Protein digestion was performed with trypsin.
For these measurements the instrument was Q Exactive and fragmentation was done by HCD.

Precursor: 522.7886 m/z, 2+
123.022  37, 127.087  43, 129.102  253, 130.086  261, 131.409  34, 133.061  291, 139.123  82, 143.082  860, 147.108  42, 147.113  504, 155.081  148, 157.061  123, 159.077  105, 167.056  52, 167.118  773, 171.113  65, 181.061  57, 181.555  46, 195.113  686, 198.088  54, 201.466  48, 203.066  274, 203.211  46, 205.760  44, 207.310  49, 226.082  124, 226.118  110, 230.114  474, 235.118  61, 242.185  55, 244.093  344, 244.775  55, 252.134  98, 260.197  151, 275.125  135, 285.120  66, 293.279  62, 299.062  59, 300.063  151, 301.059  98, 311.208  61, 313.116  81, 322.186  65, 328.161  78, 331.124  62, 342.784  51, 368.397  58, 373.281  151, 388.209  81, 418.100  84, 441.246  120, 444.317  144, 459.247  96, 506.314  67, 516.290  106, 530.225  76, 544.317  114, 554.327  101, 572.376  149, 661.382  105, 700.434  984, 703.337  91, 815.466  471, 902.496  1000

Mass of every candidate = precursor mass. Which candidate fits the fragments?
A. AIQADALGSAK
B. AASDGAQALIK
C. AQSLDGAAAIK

Candidate B, AASDGAQALIK. The number of matched b and y ions is 1 for A, 10 for B and 2 for C.

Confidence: confident, 99%
Matched peaks: y1-18 at 129.102 | y1-17 at 130.086 | b2 at 143.082 | y1 at 147.113 | internal AS at 159.077 | internal SD at 203.066 | b3 at 230.114 | y2-18 at 242.185 | internal DGA at 244.093 | y2 at 260.197 | internal GAQA at 328.161 | internal ASDG at 331.124 | y3 at 373.281 | y4 at 444.317 | y5 at 572.376 | y7 at 700.434 | y8 at 815.466 | y9 at 902.496